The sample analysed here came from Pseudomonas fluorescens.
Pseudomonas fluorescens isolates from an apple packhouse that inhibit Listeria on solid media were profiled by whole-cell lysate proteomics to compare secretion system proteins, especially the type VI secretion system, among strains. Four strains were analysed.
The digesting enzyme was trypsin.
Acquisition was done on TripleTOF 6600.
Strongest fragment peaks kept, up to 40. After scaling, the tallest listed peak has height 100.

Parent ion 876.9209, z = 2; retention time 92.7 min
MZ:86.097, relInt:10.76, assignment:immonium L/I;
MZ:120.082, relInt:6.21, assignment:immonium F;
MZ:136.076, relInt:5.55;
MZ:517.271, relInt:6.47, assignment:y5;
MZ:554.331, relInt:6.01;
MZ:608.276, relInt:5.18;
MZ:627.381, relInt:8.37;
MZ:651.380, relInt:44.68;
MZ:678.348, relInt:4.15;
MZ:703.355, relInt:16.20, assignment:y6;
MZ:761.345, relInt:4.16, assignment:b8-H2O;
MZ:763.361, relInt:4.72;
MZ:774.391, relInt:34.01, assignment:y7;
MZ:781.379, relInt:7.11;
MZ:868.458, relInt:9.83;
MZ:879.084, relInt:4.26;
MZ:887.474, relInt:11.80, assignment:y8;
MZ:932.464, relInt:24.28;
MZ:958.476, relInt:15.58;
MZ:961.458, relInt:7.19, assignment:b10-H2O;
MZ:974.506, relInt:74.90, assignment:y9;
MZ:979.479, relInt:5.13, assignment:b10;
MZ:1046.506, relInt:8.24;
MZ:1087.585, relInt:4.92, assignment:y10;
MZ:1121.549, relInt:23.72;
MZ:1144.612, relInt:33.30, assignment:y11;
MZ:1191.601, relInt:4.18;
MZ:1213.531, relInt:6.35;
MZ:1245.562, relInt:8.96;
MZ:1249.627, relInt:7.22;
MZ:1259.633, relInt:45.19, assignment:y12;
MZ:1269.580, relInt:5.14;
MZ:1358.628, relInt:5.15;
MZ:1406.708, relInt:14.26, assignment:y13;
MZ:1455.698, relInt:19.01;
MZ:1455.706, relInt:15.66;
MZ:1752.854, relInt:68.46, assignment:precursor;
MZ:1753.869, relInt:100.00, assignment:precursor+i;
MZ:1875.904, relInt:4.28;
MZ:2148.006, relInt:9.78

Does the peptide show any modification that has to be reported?
No reportable modification.

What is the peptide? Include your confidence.
GTSTFDGLSLAWAAAER [probable]
Probable second peptide in the scan: YEALQASPLFAGMQYSEDPAQIAK, charge 3, m/z 876.76; its peaks: y6 627.381, b7 763.361, y10 1121.549, b11 1191.601